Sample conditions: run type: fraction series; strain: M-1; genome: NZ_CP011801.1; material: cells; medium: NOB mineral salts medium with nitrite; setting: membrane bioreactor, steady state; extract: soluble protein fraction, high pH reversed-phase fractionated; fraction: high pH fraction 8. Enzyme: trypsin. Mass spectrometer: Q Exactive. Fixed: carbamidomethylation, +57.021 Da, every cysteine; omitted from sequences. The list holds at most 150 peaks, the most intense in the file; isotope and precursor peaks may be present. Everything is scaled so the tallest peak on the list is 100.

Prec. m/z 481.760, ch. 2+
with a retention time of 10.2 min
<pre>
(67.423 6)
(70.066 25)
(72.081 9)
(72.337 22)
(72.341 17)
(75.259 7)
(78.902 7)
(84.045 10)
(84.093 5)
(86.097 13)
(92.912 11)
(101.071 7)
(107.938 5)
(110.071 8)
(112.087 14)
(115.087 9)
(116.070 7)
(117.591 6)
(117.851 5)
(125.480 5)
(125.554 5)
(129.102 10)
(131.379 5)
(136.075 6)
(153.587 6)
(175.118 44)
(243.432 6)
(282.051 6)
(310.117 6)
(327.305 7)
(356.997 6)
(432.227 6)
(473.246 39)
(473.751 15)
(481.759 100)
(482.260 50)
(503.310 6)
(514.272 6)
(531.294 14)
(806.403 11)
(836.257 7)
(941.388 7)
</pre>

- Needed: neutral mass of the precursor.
  The calculation (m/z − 1.00728) × 2 returns 961.505 Da.

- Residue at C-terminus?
  R = arginine.

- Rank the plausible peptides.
  RFQVQER
Estimated confidence: 95%

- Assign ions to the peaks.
  481.759 parent^2; 482.260 parent^2 isotope; 175.118 y1; 473.246 parent-NH3^2; 473.751 parent-NH3^2 isotope; 112.087 immonium R-NH3; 531.294 b4; 806.403 y6; 84.045 immonium E-H2O; 72.081 immonium V; 101.071 immonium Q; 432.227 b3; 514.272 b4-NH3; 503.310 a4